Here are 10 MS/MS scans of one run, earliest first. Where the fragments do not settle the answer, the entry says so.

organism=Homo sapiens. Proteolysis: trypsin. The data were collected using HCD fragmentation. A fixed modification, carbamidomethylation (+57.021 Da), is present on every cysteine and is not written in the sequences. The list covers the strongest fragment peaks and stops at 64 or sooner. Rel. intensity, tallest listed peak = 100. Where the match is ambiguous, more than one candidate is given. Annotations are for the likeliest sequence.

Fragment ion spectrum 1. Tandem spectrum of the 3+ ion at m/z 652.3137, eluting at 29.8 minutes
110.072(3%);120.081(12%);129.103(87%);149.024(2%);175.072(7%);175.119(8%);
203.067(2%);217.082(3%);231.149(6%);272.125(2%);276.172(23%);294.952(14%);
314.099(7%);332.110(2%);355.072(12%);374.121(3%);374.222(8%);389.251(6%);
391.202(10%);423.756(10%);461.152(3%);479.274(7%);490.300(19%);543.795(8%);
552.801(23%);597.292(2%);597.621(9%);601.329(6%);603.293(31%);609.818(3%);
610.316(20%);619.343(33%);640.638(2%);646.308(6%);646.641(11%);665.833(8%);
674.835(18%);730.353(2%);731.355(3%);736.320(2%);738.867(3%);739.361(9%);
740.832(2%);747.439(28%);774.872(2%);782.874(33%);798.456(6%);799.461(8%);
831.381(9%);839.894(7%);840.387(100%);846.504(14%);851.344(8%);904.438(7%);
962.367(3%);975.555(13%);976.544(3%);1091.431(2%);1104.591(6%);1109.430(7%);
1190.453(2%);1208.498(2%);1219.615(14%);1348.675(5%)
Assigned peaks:
175.119  y1
389.251  y3
490.300  y4
619.343  y5
747.439  y6
374.222  y6 2+
846.504  y7
423.756  y7 2+
975.555  y8
1104.591  y9
552.801  y9 2+
1219.615  y10
610.316  y10 2+
1348.675  y11
674.835  y11 2+
739.361  y12 2+
782.874  y13 2+
840.387  y14 2+
904.438  y15 2+
603.293  y15 3+
276.172  b2
391.202  b3
736.320  b6
851.344  b7
1109.430  b9
1208.498  b10
601.329  y5-H2O
479.274  y8-H2O 2+
543.795  y9-H2O 2+
665.833  y11-H2O 2+
730.353  y12-H2O 2+
831.381  y14-H2O 2+
1091.431  b9-H2O
646.308  precursor-H2O 3+
646.641  precursor-NH3 3+
175.072  DS-CO internal
203.067  DS internal
217.082  SE internal
314.099  DSE-H2O internal
332.110  DSE internal
374.121  EEN[+0.9840] internal
461.152  DSEE internal
120.081  imm. F
Proposed sequence: FKDSEEN[+0.9840]EEVKETTLR
Posterior probability: 99%
Bonds covered: 14 of 15

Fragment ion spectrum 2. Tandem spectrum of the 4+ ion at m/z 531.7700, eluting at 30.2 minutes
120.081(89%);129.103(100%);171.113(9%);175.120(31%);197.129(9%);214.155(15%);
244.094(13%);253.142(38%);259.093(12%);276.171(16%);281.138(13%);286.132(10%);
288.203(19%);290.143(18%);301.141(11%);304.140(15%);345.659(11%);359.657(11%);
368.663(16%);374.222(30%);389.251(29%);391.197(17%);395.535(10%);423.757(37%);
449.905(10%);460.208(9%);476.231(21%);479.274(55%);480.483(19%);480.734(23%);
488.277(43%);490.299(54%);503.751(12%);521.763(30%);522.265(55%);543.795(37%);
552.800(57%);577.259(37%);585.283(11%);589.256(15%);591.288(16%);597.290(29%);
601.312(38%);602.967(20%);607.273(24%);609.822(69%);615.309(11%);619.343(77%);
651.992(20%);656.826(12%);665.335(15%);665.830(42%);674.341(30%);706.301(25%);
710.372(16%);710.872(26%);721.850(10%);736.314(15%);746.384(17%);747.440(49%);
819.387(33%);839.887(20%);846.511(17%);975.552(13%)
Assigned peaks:
175.120  y1
288.203  y2
389.251  y3
490.299  y4
619.343  y5
747.440  y6
374.222  y6 2+
846.511  y7
423.757  y7 2+
975.552  y8
488.277  y8 2+
552.800  y9 2+
609.822  y10 2+
674.341  y11 2+
449.905  y11 3+
839.887  y14 2+
602.967  y15 3+
651.992  y16 3+
171.113  b1
479.274  y8-H2O 2+
543.795  y9-H2O 2+
601.312  y10-NH3 2+
665.335  y11-H2O 2+
665.830  y11-NH3 2+
244.094  EN internal
259.093  EE internal
276.171  FK internal
391.197  FKD internal
460.208  KDSE internal
120.081  imm. F
Proposed sequence: [+42.0106]-KFKDSEENEEVKETTLR
Posterior probability: 95%
Bonds covered: 14 of 16

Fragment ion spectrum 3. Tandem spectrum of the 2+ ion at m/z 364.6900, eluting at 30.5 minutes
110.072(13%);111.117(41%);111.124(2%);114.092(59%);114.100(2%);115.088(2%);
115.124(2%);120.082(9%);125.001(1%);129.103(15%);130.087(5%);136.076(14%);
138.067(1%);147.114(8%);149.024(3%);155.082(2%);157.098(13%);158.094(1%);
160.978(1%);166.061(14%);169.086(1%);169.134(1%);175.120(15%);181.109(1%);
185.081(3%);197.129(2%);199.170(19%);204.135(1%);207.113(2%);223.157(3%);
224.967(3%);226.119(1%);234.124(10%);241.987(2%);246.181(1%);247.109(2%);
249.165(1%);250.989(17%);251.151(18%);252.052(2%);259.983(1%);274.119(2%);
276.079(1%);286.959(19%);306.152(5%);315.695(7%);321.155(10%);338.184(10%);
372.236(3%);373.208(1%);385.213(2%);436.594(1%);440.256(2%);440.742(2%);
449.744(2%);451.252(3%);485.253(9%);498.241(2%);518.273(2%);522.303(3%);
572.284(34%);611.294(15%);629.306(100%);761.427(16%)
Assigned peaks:
175.120  y1
338.184  y2
485.253  y3
572.284  y4
629.306  y5
157.098  b2
158.094  y1-NH3
321.155  y2-NH3
611.294  y5-H2O
306.152  y5-H2O 2+
226.119  b3-H2O
129.103  a2
120.082  imm. F
136.076  imm. Y
Proposed sequence: VGSFYR
Posterior probability: 99%
Bonds covered: 5 of 5

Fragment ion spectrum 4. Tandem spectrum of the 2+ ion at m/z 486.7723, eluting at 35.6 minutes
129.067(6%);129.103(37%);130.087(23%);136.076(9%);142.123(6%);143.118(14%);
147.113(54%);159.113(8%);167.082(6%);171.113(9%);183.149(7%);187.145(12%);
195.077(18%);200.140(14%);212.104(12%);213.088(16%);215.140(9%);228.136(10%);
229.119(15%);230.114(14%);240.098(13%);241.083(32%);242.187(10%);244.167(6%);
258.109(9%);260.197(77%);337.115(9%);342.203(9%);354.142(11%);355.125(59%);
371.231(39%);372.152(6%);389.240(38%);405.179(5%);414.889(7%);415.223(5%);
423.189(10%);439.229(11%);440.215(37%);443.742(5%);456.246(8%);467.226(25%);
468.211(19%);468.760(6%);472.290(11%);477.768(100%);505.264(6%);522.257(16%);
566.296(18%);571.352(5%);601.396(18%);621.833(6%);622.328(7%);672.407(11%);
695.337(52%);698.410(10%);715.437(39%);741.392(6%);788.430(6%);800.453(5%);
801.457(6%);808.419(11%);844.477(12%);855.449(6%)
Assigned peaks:
147.113  y1
260.197  y2
389.240  y3
601.396  y5
715.437  y6
844.477  y7
258.109  b2
372.152  b3
129.103  y1-H2O
130.087  y1-NH3
242.187  y2-H2O
371.231  y3-H2O
698.410  y6-NH3
240.098  b2-H2O
241.083  b2-NH3
354.142  b3-H2O
355.125  b3-NH3
467.226  b4-H2O
468.211  b4-NH3
566.296  b5-H2O
695.337  b6-H2O
808.419  b7-H2O
230.114  a2
477.768  precursor-H2O 2+
200.140  NI-CO internal
228.136  NI internal
229.119  VE internal
342.203  IVE internal
456.246  ENIV internal
Proposed sequence: QENIVELK
Posterior probability: 99%
Bonds covered: 6 of 7

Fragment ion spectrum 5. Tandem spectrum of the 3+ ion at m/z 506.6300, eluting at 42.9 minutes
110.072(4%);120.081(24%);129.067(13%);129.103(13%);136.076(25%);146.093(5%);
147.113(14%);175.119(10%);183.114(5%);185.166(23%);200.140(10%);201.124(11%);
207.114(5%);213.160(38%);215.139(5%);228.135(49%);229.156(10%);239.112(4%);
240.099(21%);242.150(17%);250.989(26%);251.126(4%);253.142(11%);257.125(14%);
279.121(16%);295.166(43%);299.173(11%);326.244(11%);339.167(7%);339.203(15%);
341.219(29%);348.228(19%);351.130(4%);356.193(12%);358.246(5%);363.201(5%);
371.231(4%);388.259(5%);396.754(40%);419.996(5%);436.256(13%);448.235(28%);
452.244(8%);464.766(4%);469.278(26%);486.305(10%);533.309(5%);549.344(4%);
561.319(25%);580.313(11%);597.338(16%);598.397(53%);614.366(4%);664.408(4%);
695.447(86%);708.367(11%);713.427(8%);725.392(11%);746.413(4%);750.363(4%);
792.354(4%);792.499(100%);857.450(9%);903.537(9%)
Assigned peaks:
147.113  y1
388.259  y3
598.397  y5
695.447  y6
348.228  y6 2+
792.499  y7
396.754  y7 2+
228.135  b2
341.219  b3
469.278  b4
597.338  b5
725.392  b6
129.103  y1-H2O
371.231  y3-NH3
903.537  y8-NH3
580.313  b5-NH3
708.367  b6-NH3
200.140  a2
242.150  LQ internal
257.125  QQ internal
339.203  PLQ internal
356.193  NLQ internal
436.256  PPLQ internal
533.309  PPPLQ internal
549.344  PPLQI internal
Proposed sequence: INLQQQPPPLQIK isolated at M+1
Posterior probability: 80%
Runners-up: INLQQQ[+0.9840]PPPLQIK, 10%

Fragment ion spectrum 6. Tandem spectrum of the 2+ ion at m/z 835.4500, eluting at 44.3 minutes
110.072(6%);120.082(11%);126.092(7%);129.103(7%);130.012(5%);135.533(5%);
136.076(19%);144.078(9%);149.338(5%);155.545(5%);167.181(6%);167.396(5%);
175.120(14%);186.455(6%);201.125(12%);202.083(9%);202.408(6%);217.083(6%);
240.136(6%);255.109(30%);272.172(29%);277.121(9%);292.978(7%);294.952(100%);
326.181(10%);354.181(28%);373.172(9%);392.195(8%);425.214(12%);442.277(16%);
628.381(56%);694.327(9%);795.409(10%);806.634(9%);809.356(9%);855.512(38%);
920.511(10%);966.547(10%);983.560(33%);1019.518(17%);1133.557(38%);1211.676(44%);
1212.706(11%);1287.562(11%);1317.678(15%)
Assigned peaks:
175.120  y1
272.172  y2
442.277  y4
628.381  y6
855.512  y8
983.560  y9
1211.676  y11
966.547  y9-NH3
Proposed sequence: [+42.0106]-SNSKDIQNLSVGLPR
Posterior probability: 75%
Runners-up: SNSK[+42.0106]DIQNLSVGLPR, 25%
The site of the modification is ambiguous.

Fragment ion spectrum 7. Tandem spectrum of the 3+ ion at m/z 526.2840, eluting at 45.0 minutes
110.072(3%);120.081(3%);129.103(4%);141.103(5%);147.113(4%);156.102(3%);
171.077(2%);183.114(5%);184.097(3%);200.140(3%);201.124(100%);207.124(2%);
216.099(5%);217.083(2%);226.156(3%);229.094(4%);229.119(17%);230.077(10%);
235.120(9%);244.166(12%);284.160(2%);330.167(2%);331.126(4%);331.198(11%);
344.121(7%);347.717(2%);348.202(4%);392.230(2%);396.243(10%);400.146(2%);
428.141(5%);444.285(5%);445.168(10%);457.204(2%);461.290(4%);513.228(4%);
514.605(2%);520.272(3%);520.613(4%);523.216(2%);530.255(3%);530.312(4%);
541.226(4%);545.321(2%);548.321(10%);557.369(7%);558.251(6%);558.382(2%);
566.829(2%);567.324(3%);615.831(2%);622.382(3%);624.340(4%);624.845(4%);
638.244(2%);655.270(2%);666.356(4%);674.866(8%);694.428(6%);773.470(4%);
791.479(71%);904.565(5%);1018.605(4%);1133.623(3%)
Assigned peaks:
147.113  y1
244.166  y2
331.198  y3
444.285  y4
557.369  y5
694.428  y6
347.717  y6 2+
791.479  y7
396.243  y7 2+
904.565  y8
1018.605  y9
567.324  y10 2+
624.340  y11 2+
674.866  y12 2+
229.119  b2
330.167  b3
129.103  y1-H2O
226.156  y2-H2O
773.470  y7-H2O
615.831  y11-NH3 2+
666.356  y12-NH3 2+
541.226  b5-H2O
655.270  b6-H2O
201.124  a2
520.613  precursor-NH3 3+
207.124  PH-CO internal
216.099  TN internal
230.077  NN[+0.9840] internal
235.120  PH internal
331.126  TNN[+0.9840] internal
344.121  NN[+0.9840]N internal
348.202  IPH internal
445.168  TNN[+0.9840]N internal
457.204  NN[+0.9840]NI internal
461.290  IPHL internal
548.321  PHLLS internal
110.072  imm. H
624.845  y11 2+ 13C
Proposed sequence: DLTNN[+0.9840]NIPHLLSPK
Posterior probability: 55%
Runners-up: DLTN[+0.9840]NNIPHLLSPK, 25%; DLTNNN[+0.9840]IPHLLSPK, 20%
The site of the modification is ambiguous.

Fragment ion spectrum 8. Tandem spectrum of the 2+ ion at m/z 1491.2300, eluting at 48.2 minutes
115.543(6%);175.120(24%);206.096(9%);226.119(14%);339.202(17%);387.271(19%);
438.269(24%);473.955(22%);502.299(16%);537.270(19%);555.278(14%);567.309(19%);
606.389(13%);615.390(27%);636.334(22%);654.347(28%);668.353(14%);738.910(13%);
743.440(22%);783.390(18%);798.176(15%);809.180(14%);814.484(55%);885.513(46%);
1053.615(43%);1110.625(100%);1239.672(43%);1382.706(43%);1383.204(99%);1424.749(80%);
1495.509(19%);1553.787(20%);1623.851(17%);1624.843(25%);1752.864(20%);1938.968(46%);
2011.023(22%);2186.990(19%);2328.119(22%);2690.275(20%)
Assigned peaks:
175.120  y1
387.271  y3
502.299  y4
615.390  y5
743.440  y6
814.484  y7
885.513  y8
1053.615  y10
1110.625  y11
1239.672  y12
1424.749  y14
1623.851  y16
1752.864  y17
1938.968  y19
1382.706  y28 2+
555.278  b6
654.347  b7
783.390  b8
537.270  b6-H2O
636.334  b7-H2O
226.119  PGA internal
339.202  PGAL internal
438.269  PGALV internal
1383.204  y28 2+ 13C
1624.843  y16 13C
Proposed sequence: ESPGALVETSAGEEAQGQEGPAAAQLDVLR isolated at M+1
Posterior probability: 90%
Bonds covered: 18 of 29

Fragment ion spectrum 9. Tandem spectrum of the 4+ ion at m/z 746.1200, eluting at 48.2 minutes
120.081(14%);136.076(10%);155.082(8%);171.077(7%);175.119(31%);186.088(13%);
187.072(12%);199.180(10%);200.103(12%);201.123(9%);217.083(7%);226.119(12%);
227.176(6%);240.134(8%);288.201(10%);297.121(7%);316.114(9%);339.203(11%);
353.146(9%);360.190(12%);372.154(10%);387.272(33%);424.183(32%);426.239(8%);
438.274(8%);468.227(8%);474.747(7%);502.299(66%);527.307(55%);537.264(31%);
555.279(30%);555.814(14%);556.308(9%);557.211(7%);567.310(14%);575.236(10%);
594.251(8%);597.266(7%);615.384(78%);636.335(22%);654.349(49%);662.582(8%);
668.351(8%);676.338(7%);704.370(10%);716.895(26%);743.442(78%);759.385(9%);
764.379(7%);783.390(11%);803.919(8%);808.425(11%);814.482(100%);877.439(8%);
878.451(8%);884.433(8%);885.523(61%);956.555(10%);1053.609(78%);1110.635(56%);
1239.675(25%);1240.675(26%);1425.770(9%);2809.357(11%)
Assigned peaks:
175.119  y1
288.201  y2
387.272  y3
502.299  y4
615.384  y5
743.442  y6
814.482  y7
885.523  y8
956.555  y9
1053.609  y10
527.307  y10 2+
1110.635  y11
555.814  y11 2+
1239.675  y12
217.083  b2
555.279  b6
654.349  b7
783.390  b8
884.433  b9
704.370  y14-NH3 2+
803.919  y16-NH3 2+
353.146  b4-H2O
424.183  b5-H2O
537.264  b6-H2O
636.335  b7-H2O
155.082  PG internal
186.088  QG internal
187.072  GE internal
200.103  AQ internal
226.119  PGA internal
240.134  PAA internal
316.114  GEE internal
339.203  PGAL internal
372.154  GQEG internal
438.274  PGALV internal
1240.675  y12 13C
Proposed sequence: ESPGALVETSAGEEAQGQEGPAAAQLDVLR isolated at M+1
Posterior probability: 90%
Bonds covered: 17 of 29

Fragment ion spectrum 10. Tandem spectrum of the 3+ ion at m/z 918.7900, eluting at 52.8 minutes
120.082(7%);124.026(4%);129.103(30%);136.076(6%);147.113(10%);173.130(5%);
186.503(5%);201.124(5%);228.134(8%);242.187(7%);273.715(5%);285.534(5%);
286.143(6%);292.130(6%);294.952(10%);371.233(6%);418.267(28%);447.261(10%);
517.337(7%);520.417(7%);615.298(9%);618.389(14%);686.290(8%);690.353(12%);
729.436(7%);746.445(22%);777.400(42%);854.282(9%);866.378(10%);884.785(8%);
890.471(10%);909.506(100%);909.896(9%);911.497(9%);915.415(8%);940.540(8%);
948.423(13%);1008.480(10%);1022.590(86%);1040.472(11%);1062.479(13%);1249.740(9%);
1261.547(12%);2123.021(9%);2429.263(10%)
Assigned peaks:
147.113  y1
418.267  y4
517.337  y5
618.389  y6
746.445  y7
909.506  y8
1022.590  y9
1249.740  y11
242.187  b2
371.233  b3
615.298  b5
948.423  b8
1062.479  b9
1261.547  b11
866.378  b15 2+
129.103  y1-H2O
201.124  y4-NH3 2+
228.134  NI internal
292.130  YQ internal
136.076  imm. Y
Proposed sequence: LKEEDMAMNAQQDNILYQTVTGLK isolated at M+1
Posterior probability: 90%
Bonds covered: 14 of 23